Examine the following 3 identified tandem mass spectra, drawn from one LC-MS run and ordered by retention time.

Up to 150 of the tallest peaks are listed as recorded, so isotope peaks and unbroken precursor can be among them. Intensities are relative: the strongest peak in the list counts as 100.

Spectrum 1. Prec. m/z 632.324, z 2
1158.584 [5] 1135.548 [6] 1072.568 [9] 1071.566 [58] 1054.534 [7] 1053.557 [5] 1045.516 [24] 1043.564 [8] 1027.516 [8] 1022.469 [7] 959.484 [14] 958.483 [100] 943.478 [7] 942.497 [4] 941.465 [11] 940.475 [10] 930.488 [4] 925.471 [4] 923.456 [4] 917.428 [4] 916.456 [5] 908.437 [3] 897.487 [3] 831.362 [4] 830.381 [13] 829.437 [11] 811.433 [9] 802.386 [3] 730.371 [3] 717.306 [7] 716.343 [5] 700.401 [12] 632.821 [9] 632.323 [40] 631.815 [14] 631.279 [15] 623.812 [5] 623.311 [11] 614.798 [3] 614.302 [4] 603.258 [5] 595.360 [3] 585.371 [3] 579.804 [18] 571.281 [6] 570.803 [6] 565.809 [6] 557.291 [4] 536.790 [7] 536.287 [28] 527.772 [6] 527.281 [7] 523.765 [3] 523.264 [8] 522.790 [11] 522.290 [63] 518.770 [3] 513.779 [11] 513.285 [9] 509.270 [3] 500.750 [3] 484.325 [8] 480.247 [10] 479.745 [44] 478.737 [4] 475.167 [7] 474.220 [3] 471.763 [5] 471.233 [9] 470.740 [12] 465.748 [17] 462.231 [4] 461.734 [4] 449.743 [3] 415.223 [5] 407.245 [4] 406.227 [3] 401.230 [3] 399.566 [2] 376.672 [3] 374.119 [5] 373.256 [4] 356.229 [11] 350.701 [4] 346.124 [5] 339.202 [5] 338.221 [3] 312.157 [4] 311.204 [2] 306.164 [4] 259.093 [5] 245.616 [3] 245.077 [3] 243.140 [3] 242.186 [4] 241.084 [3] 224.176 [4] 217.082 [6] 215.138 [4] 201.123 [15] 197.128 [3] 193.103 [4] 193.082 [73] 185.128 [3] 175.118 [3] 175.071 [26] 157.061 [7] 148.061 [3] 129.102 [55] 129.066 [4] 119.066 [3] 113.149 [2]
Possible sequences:
1. KLNKTDEEISS | 0.99
Explained intensity: 60%
Backbone bonds with an ion: 10 of 10
Observed mass: 1262.633 Da
Residues whose order the peaks leave open: none
Assigned peaks:
- 193.082: y2
- 306.164: y3
- 1022.469: y9
- 1135.548: y10
- 242.186: b2
- 356.229: b3
- 484.325: b4
- 585.371: b5
- 700.401: b6
- 350.701: b6²⁺
- 829.437: b7
- 415.223: b7²⁺
- 958.483: b8
- 479.745: b8²⁺
- 1071.566: b9
- 536.287: b9²⁺
- 579.804: b10²⁺
- 175.071: y2-H2O
- 224.176: b2-H2O
- 338.221: b3-H2O
- 339.202: b3-NH3
- 811.433: b7-H2O
- 940.475: b8-H2O
- 941.465: b8-NH3
- 470.740: b8-H2O²⁺
- 471.233: b8-NH3²⁺
- 1053.557: b9-H2O
- 1054.534: b9-NH3
- 527.281: b9-H2O²⁺
- 527.772: b9-NH3²⁺
- 570.803: b10-H2O²⁺
- 930.488: a8
- 623.311: prec-H2O²⁺
- 632.323: prec²⁺
- 201.123: IS internal
- 217.082: TD internal
- 241.084: EE-H2O internal
- 245.077: DE internal
- 259.093: EE internal
- 346.124: TDE internal
- 374.119: DEE internal
- 474.220: KTDE internal
- 475.167: TDEE internal
- 480.247: b8²⁺ M+1
- 536.790: b9²⁺ M+1
- 623.812: prec-H2O²⁺ M+1
- 632.821: prec²⁺ M+1
- 959.484: b8 M+1
- 1072.568: b9 M+1

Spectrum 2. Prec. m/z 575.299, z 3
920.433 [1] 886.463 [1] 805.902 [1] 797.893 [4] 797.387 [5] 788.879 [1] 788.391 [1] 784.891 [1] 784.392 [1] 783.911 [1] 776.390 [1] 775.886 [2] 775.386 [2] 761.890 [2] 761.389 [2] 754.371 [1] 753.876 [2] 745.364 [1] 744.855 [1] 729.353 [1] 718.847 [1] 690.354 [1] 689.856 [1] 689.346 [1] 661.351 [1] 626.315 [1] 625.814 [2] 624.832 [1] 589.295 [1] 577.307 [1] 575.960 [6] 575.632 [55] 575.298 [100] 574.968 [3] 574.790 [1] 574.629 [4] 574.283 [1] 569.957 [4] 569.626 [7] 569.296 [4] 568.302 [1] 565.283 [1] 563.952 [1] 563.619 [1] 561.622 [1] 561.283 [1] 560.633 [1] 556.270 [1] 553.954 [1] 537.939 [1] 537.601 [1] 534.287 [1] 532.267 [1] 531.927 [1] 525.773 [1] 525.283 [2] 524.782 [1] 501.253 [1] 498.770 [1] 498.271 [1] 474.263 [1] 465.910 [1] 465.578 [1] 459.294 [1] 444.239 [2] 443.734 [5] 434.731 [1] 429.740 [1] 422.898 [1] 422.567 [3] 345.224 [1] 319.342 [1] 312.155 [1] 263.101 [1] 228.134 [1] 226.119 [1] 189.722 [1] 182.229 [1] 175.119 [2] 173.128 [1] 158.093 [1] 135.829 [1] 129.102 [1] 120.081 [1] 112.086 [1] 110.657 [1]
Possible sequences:
1. LSEENRHLRDEGLR | 0.99
Explained intensity: 79%
Backbone bonds with an ion: 9 of 13
Observed mass: 1722.875 Da
Residues whose order the peaks leave open: S2-E3, E4-R6, L8-R9
Assigned peaks:
- 175.119: y1
- 345.224: y3
- 474.263: y4
- 589.295: y5
- 429.740: y7²⁺
- 498.271: y8²⁺
- 465.578: y11³⁺
- 805.902: y13²⁺
- 537.601: y13³⁺
- 729.353: b6
- 568.302: b9²⁺
- 625.814: b10²⁺
- 718.847: b12²⁺
- 775.386: b13²⁺
- 158.093: y1-NH3
- 624.832: y10-NH3²⁺
- 689.346: y11-NH3²⁺
- 753.876: y12-NH3²⁺
- 797.387: y13-NH3²⁺
- 312.155: b3-H2O
- 173.128: a2
- 569.296: prec-H2O³⁺
- 569.626: prec-NH3³⁺
- 575.298: prec³⁺
- 112.086: immonium R-NH3
- 465.910: y11³⁺ M+1
- 498.770: y8²⁺ M+1
- 537.939: y13³⁺ M+1
- 569.957: prec-NH3³⁺ M+1
- 575.632: prec³⁺ M+1
- 626.315: b10²⁺ M+1
- 754.371: y12-NH3²⁺ M+1
- 775.886: b13²⁺ M+1
- 776.390: b13²⁺ M+2
- 797.893: y13-NH3²⁺ M+1

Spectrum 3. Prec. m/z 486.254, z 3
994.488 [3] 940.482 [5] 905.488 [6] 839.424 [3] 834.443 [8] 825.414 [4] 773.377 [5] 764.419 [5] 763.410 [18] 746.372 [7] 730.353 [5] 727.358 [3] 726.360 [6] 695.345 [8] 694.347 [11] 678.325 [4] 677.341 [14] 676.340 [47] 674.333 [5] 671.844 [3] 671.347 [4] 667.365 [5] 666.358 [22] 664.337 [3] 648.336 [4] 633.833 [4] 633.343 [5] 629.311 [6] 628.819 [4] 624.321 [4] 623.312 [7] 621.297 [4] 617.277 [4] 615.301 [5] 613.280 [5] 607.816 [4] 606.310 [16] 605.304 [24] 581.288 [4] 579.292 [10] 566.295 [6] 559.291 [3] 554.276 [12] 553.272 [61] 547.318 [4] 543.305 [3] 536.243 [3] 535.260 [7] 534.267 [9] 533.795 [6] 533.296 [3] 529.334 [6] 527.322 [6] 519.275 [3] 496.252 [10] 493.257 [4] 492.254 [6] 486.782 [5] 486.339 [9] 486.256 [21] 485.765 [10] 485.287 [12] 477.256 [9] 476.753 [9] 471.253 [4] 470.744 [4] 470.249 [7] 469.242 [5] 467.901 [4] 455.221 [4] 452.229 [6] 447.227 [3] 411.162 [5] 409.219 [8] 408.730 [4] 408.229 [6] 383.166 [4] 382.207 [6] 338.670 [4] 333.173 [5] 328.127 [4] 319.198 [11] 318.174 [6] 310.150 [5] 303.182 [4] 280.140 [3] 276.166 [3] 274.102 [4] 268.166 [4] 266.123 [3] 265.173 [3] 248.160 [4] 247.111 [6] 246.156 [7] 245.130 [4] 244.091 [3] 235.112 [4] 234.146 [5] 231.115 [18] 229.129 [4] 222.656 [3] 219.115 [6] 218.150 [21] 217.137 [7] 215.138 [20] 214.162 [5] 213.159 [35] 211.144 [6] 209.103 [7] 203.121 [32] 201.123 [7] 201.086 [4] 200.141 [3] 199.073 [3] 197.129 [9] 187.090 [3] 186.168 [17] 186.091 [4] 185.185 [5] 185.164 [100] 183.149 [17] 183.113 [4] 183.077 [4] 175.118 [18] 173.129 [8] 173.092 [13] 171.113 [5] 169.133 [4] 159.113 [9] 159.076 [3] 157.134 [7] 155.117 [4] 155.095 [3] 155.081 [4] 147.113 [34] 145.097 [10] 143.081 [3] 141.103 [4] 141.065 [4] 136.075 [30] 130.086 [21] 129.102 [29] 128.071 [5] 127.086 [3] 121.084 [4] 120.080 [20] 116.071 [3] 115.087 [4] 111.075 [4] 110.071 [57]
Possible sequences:
1. ELATHAAPLGSYAR | 0.99
Explained intensity: 37%
Backbone bonds with an ion: 10 of 13
Observed mass: 1455.740 Da
Residues whose order the peaks leave open: E1-L2, A3-H5
Assigned peaks:
- 175.118: y1
- 246.156: y2
- 409.219: y3
- 496.252: y4
- 553.272: y5
- 666.358: y6
- 763.410: y7
- 382.207: y7²⁺
- 834.443: y8
- 905.488: y9
- 607.816: y12²⁺
- 623.312: b6
- 694.347: b7
- 229.129: y2-NH3
- 535.260: y5-H2O
- 536.243: y5-NH3
- 648.336: y6-H2O
- 746.372: y7-NH3
- 534.267: b5-H2O
- 605.304: b6-H2O
- 676.340: b7-H2O
- 338.670: b7-H2O²⁺
- 215.138: a2
- 486.256: prec³⁺
- 268.166: PLG internal
- 280.140: HAA internal
- 310.150: ATH internal
- 110.071: immonium H
- 136.075: immonium Y
- 111.075: immonium H M+1
- 554.276: y5 M+1
- 606.310: b6-H2O M+1
- 624.321: b6 M+1
- 667.365: y6 M+1
- 677.341: b7-H2O M+1
- 695.345: b7 M+1
- 764.419: y7 M+1

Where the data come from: Organisms in this study: Homo sapiens and Mus musculus. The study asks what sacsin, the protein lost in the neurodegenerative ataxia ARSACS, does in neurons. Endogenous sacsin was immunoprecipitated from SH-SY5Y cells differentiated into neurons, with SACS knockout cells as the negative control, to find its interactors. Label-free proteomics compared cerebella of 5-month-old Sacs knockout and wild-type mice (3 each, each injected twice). The proteins were cleaved with trypsin. Fragmentation was carried out by HCD.